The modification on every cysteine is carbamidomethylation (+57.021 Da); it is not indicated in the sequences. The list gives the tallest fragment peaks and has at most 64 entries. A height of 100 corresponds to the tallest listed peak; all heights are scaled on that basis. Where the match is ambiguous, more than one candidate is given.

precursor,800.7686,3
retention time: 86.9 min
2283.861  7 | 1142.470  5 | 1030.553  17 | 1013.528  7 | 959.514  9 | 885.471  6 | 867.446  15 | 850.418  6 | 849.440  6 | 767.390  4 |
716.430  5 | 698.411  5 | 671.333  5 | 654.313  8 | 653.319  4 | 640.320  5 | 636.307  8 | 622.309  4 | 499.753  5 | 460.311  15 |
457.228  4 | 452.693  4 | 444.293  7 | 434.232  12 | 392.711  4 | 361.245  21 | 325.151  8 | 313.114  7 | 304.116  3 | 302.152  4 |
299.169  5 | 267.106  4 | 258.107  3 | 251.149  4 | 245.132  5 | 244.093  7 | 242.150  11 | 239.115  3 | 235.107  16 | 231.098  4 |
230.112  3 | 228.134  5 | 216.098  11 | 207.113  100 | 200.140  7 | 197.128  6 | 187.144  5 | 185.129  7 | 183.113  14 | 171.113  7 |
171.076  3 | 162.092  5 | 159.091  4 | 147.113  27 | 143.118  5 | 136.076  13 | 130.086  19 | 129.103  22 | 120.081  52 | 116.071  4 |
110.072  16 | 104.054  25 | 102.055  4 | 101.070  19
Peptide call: QVNESILTMLGALANEQQVTLK
Match probability: 0.90
Not ruled out: none
Elemental formula: C103H178N28O35S
Error: +4.6 ppm
Matched intensity: 39%
Cleavages seen: 9 of 21
Order not fixed by the main ion series: Q1-V2, N3-I6, L7-T8, M9-L13, N15-E16, T20-L21
Fragment matches: 147.113 -> y1; 104.054 -> M immonium; 129.103 -> y1-18; 361.245 -> y3; 101.070 -> a1; 130.086 -> y1-17; 1030.553 -> y9; 460.311 -> y4; 242.150 -> internal-LGA; 959.514 -> y8; 654.313 -> b6-17; 325.151 -> b3-17; 200.140 -> a2; 1013.528 -> y9-17; 885.471 -> b8; 228.134 -> b2; 671.333 -> b6; 299.169 -> internal-LAN; 716.430 -> y6; 102.055 -> E immonium; 767.390 -> b7-17; 302.152 -> internal-MLG; 653.319 -> b6-18

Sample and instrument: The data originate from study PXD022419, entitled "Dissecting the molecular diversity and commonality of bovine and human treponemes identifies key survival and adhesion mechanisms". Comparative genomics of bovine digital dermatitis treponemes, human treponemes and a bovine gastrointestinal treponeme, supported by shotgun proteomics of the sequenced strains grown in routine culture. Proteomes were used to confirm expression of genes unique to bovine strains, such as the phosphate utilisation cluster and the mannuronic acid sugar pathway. The sample: material: cell pellet. The protease here was trypsin. Analysis was carried out on Q Exactive.